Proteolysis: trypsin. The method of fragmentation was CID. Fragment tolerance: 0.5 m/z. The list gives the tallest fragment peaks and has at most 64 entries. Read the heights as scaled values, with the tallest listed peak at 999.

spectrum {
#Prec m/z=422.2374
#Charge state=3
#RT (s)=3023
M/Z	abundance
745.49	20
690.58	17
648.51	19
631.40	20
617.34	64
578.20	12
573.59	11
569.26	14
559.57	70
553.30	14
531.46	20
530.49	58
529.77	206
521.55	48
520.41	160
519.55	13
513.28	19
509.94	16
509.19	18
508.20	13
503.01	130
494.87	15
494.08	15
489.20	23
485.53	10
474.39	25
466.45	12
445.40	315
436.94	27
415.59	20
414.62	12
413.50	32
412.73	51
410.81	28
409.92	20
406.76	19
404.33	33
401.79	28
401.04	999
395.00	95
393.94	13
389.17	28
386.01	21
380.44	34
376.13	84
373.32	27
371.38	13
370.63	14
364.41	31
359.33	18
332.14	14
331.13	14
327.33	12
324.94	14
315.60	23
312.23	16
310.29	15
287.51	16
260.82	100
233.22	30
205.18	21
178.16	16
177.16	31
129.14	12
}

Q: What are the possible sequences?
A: M[Oxidation]LDLKQPIYK
Match confidence: 0.99
Other candidates: none close

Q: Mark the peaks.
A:
- 233.22: a2
- 260.82: y4++
- 376.13: b3
- 445.40: y7++
- 489.20: b4
- 503.01: y8++
- 520.41: y4
- 521.55: y4 isotope
- 617.34: b5
- 745.49: b6

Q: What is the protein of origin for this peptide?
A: S-adenosylmethionine synthase (metK, A6QHX0), residues 357 to 366.